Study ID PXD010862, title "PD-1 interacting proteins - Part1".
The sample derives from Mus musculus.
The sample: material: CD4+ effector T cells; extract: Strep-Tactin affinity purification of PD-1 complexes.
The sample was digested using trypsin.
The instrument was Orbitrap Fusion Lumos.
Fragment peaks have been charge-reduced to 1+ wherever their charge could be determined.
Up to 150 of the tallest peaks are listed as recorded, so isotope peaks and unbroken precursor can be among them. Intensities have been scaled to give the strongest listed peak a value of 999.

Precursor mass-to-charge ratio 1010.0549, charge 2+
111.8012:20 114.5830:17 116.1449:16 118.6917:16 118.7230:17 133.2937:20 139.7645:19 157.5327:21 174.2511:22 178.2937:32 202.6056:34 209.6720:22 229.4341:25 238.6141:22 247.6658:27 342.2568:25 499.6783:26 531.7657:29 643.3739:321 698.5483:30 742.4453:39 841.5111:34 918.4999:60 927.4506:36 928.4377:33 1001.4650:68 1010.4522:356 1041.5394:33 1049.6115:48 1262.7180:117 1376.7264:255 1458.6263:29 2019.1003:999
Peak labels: 643.3739 is y7; 742.4453 is y8; 841.5111 is y9; 1049.6115 is y11; 1262.7180 is y13; 1041.5394 is b10; 1376.7264 is b13; 2019.1003 is precursor
Top hit: IASWADIVNAHVVPGSGVVK, probability 90%
Modified residues: none
Chemical formula: C92H147N25O26
Share of listed intensity explained: 64%
Observed mass: 2018.095 Da
Residues the ladder does not order: I1-I7, V8-N9, P14-K20